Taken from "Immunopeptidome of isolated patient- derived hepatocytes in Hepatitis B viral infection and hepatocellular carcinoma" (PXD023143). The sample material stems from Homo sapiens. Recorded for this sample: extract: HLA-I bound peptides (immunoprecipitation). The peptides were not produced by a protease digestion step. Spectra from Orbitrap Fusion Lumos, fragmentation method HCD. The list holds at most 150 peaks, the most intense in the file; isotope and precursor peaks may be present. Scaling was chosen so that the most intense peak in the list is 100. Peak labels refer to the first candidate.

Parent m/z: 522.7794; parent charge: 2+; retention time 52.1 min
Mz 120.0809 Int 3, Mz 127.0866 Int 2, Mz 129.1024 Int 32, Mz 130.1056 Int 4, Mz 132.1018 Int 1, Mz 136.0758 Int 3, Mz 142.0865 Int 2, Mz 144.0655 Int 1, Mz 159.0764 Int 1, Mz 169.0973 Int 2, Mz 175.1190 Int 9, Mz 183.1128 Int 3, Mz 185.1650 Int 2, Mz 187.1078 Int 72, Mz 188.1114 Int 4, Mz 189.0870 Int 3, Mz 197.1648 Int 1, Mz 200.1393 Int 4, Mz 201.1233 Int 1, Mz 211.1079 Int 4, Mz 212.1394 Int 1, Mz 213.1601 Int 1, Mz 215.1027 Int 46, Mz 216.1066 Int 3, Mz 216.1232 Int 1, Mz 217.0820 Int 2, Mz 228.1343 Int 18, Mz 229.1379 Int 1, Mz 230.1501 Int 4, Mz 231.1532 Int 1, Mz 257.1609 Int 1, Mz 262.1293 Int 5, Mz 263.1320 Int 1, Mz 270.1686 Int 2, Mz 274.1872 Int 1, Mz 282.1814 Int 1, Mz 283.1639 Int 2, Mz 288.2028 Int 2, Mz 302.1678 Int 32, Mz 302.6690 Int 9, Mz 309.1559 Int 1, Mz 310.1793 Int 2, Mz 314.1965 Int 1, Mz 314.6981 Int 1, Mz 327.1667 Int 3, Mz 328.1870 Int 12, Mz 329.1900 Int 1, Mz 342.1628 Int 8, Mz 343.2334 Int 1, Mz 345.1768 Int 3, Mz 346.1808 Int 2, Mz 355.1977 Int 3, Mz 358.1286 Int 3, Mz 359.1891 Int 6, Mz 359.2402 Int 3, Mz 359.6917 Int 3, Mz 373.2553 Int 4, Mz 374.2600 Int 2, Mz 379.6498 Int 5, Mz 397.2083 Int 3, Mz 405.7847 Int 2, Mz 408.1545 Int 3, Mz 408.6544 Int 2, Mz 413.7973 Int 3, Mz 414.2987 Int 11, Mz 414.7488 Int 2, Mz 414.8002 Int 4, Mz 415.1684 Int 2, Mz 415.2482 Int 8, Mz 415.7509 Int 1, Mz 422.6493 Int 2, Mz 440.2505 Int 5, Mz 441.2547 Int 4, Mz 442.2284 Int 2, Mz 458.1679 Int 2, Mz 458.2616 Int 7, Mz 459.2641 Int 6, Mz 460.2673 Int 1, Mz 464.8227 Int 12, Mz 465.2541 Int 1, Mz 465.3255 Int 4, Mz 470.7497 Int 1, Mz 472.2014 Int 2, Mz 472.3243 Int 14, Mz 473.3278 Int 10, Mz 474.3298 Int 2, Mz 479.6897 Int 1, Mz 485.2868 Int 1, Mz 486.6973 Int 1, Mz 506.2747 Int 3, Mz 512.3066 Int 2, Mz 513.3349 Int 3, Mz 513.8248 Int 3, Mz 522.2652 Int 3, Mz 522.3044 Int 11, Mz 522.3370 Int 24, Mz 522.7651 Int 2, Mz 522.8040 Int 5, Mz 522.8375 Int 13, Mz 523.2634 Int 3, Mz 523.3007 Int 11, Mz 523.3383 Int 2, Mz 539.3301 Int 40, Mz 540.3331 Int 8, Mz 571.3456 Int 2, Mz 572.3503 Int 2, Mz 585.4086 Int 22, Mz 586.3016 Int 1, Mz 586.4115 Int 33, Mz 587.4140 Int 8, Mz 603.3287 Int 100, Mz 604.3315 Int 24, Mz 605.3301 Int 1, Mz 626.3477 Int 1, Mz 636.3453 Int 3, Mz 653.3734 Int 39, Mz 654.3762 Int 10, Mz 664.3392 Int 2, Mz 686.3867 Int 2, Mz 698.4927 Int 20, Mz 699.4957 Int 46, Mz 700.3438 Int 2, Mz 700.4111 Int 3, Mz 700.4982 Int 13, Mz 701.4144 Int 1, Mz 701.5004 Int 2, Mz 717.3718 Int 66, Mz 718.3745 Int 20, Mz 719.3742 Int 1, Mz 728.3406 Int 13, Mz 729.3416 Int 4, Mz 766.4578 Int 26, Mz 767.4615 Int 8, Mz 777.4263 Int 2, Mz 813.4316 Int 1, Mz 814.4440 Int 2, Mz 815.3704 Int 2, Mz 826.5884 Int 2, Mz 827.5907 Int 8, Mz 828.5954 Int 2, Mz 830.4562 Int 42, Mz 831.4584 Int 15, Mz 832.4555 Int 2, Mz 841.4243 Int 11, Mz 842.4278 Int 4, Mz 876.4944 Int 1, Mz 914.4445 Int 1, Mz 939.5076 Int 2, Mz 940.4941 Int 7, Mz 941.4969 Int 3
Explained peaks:
y5+ 603.33
a2+ 187.11
y6+ 717.37
b2+ 215.10
y7+ 830.46
y5-CH4SO+ 539.33
y6-CH4SO+ 653.37
y5++ 302.17
y7-CH4SO+ 766.46
y5+ isotope 604.33
y6+ isotope 718.37
int(IN) 228.13
y7+ isotope 831.46
b3+ 328.19
y6-CH4SO+ isotope 654.38
y1+ 175.12
y5++ isotope 302.67
y5-CH4SO+ isotope 540.33
y7-CH4SO+ isotope 767.46
y6++ 359.19
a2+ isotope 188.11
int(IN-CO) 200.14
y3+ 359.24
b2+ isotope 216.11
y4+ 506.27
y6++ isotope 359.69
y5-CH4SO++ 270.17
int(VI-CO) 185.17
b4+ 442.23
b3-H2O+ 310.18
y2+ 288.20
y6-NH3+ 700.34
y7+ 2nd isotope 832.46
b3+ isotope 329.19
y6+ 2nd isotope 719.37
y7-NH3+ 813.43
int(IN) isotope 229.14
int(VI) 213.16
y5+ 2nd isotope 605.33
y5-NH3+ 586.30
Top candidate: DVINPM[+15.9949]ALR (99%)
Mods: oxidation on M6
Calculated monoisotopic mass: 1043.5434 Da
Mass error: +0.8 ppm
Matched intensity: 54%
Cleavages seen: 7 of 8
Protein match: U4/U6.U5 tri-snRNP-associated protein 1 (SART1, O43290)
Protein positions: 154-162
Measured neutral mass: 1043.544 Da
Probable co-eluting peptide: DTKLIVVVR (2+, m/z 521.83): b2+ 217.08, y2+ 274.19, b3+ 345.18, y3+ 373.26, b4+ 458.26, y4+ 472.32, b5+ 571.35, y5+ 585.41, y6+ 698.49, y7+ 826.59